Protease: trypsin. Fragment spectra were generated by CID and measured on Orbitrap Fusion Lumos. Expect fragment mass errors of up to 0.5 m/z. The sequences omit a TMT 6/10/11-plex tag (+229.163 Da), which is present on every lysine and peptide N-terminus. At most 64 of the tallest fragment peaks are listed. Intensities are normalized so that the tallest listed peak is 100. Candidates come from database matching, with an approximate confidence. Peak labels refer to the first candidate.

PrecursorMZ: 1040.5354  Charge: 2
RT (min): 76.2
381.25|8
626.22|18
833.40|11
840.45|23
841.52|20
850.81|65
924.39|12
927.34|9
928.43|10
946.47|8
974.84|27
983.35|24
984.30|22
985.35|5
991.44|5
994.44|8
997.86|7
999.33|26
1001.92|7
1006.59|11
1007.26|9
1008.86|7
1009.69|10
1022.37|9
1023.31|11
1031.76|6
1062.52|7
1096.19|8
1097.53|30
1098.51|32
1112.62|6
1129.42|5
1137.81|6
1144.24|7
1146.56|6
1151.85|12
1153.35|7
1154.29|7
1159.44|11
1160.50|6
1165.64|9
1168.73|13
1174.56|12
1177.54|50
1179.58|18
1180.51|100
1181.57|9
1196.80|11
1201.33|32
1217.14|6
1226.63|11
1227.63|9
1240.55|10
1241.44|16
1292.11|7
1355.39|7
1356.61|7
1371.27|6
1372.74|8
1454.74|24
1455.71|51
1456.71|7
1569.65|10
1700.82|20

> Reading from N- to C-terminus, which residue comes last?
Asparagine (N).

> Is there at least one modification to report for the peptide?
No, none.

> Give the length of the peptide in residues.
17 amino acid residues.

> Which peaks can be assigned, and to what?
{"y3 +FTN": 381.25, "y5 +NM": 626.22, "y8 +EEV": 983.35, "y10 +GI": 1153.35, "y11 +S": 1240.55, "b6": 840.45, "b9 +SGI": 1097.53, "b10 +E": 1226.63, "b12 +EV": 1454.74, "b10 iso1": 1227.63}

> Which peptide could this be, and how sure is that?
LGVNNISGIEEVNMFTN (confidence 0.99)